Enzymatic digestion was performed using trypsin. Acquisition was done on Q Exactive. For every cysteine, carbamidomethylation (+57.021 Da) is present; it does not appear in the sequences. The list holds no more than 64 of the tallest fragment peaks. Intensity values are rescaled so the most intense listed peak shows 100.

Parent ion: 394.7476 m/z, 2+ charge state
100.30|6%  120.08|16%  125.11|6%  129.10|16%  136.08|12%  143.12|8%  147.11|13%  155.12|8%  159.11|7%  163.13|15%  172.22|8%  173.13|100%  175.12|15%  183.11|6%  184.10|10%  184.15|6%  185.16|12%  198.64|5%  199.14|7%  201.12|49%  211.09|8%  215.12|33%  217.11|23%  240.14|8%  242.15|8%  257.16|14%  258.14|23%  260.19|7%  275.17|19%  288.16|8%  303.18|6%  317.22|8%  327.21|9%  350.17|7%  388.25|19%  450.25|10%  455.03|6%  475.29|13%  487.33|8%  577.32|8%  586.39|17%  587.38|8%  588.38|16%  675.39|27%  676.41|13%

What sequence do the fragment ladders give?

Precursor at m/z 394.7476 and 2+, hence neutral mass 787.481 Da.

For the y series, read from the C-terminus and start from water plus a proton (19.018):
y1 147.11: +128.09 = K
y2 275.17: +128.06 = Q
y3 388.25: +113.08 = L/I
y4 475.29: +87.04 = S
y5 588.38: +113.09 = L/I
Remainder from the last y ion to MH+: 200.11 = a gap that fits L/I + S, or T + V (order open)

Sequence with mass gaps: [200.11 Da]LSLQK. L is written for L/I.

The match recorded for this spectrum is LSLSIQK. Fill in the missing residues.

Gap 200.11 -> LS (200.116)
The whole peptide comes to 787.480 Da, against 787.481 measured.

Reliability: high, 99%
Identified fragments: 129.10 y1-18; 147.11 y1; 173.13 a2; 183.11 b2-18; 201.12 b2; 242.15 int(IQ); 257.16 y2-18; 258.14 y2-17; 275.17 y2; 388.25 y3; 475.29 y4; 588.38 y5